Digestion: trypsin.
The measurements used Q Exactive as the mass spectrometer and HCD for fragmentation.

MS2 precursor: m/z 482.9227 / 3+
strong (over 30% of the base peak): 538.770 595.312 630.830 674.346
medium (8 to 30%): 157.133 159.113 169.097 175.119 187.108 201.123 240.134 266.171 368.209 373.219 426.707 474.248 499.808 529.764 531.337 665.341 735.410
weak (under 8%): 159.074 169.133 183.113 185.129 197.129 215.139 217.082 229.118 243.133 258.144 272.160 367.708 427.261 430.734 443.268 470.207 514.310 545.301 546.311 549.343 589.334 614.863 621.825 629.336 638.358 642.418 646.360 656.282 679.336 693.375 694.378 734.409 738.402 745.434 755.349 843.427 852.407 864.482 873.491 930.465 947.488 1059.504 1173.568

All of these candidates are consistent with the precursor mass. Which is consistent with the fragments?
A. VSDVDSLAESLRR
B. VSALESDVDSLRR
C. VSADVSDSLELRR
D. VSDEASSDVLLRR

Which one? B, VSALESDVDSLRR. Totals of matched b and y ions: 6 for A, 15 for B, 6 for C and 4 for D.

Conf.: confident, 99%
Fragment matches:
674.346 y12(2+)
630.830 y11(2+)
595.312 y10(2+)
538.770 y9(2+)
373.219 y6(2+)
474.248 y8(2+)
159.113 a2
201.123 internal-SL
175.119 y1
531.337 y4
187.108 b2
240.134 b3-18
169.097 b2-18
665.341 y12-18(2+)
157.133 internal-AL-28
266.171 y4(2+)
529.764 y9-18(2+)
930.465 y8-17
185.129 internal-AL
629.336 y5-17
183.113 internal-SL-18
258.144 b3
243.133 internal-LE
1059.504 y9-17
217.082 internal-ES
272.160 internal-SAL
215.139 internal-LE-28
745.434 y6
843.427 y7-17
514.310 y4-17
621.825 y11-18(2+)
947.488 y8
430.734 y7(2+)
646.360 y5